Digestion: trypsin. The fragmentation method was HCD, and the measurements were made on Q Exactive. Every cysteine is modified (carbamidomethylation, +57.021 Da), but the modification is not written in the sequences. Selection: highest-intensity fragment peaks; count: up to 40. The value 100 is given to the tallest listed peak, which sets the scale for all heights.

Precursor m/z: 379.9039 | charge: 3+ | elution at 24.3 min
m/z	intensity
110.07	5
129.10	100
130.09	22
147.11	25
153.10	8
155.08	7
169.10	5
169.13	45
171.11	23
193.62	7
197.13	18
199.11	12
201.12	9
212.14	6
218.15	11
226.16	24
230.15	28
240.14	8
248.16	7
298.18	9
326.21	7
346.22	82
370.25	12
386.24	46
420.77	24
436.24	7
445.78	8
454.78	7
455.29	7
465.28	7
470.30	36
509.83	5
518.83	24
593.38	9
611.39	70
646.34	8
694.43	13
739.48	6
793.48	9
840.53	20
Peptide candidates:
  TPVTKPKPAAK, 99%
PTMs: none; Formula: C52H92N14O14; Calculated monoisotopic mass: 1136.6917 Da; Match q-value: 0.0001; Neutral mass: 1136.690 Da
Ion assignments:
- 129.10: y1-H2O
- 130.09: y1-NH3
- 147.11: y1
- 169.10: PA internal
- 169.13: PV-CO internal
- 171.11: a2
- 193.62: y4^2+
- 197.13: PV internal
- 199.11: b2
- 201.12: y2-NH3
- 212.14: TK-H2O internal
- 218.15: y2
- 226.16: KP internal
- 230.15: TK internal
- 240.14: PAA internal
- 298.18: b3
- 346.22: y10^3+
- 370.25: y7^2+
- 386.24: y4
- 420.77: y8^2+
- 465.28: PKPAA internal
- 470.30: y9^2+
- 509.83: y10-H2O^2+
- 518.83: y10^2+
- 611.39: y6
- 739.48: y7
- 840.53: y8